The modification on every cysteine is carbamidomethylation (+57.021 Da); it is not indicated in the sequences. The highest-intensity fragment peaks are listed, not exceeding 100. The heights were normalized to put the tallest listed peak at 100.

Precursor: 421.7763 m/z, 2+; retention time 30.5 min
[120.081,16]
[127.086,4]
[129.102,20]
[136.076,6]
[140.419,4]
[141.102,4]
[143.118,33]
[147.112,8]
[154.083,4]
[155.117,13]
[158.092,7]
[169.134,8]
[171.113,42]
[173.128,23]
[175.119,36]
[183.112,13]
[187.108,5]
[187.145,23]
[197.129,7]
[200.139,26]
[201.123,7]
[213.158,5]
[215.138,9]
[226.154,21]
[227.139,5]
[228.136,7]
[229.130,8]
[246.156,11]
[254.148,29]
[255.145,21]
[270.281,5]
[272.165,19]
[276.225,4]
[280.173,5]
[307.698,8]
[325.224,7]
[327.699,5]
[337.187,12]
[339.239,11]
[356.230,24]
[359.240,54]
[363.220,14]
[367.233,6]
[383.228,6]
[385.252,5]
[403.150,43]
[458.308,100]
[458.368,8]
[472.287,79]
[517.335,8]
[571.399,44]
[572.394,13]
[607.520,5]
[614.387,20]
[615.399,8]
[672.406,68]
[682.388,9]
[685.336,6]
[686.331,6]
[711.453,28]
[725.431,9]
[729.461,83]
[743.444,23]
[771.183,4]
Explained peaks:
175.12,y_1
246.16,y_2
359.24,y_3
458.31,y_4
571.40,y_5
729.46,y_7
171.11,b_2
158.09,y_1-NH3
229.13,y_2-NH3
711.45,y_7-H2O
356.23,y_7-H2O++
254.15,b_3-H2O
367.23,b_4-H2O
143.12,a_2
187.15,int TL-CO
197.13,int TL-H2O
213.16,int LV
215.14,int TL
Call: LGTLVLAR (99%)
Modifications: none
Formula: C38H71N11O10
Bonds covered: 7 of 7
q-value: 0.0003
Residues the ladder does not order: none

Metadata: Digest: trypsin. Acquired on Q Exactive HF with HCD.